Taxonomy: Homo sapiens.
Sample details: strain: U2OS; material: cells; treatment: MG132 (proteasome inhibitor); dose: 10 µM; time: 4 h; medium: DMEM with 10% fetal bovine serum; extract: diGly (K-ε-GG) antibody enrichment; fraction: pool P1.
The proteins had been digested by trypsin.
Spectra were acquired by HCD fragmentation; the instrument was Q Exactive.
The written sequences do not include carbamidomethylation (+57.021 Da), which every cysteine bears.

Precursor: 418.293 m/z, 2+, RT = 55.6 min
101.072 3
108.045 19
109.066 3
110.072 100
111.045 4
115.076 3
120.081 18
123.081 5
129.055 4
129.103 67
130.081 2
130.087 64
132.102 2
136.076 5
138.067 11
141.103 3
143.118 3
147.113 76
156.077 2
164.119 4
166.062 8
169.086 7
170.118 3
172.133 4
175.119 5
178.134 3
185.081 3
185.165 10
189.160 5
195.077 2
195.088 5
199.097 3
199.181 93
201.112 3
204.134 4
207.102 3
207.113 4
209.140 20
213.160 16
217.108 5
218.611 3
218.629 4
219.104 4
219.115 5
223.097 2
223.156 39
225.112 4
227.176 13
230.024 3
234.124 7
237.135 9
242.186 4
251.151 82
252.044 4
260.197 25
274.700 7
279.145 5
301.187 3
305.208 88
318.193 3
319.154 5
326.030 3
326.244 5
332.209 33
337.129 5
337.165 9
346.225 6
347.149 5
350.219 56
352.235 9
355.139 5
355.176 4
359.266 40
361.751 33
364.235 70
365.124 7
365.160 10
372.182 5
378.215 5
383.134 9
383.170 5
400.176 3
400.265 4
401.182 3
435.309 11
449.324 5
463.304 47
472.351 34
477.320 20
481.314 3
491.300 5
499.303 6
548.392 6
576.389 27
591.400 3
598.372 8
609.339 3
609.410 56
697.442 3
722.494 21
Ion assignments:
  147.113 y1+
  260.197 y2+
  359.266 y3+
  472.351 y4+
  609.410 y5+
  305.208 y5++
  722.494 y6+
  361.751 y6++
  227.176 b2+
  364.235 b3+
  477.320 b4+
  576.389 b5+
  129.103 y1-H2O+
  130.087 y1-NH3+
  242.186 y2-H2O+
  346.225 b3-H2O+
  199.181 a2+
  449.324 a4+
  548.392 a5+
  185.165 IV-CO internal
  213.160 IV internal
  223.156 LH-CO internal
  251.151 LH internal
  326.244 IVI internal
  350.219 HIV internal
  463.304 LHIV internal
  110.072 immonium H
Peptide: ILHIVIK
Reliability: very high
Organism: Homo sapiens; Neutral mass: 834.571 Da; Order taken from the database: none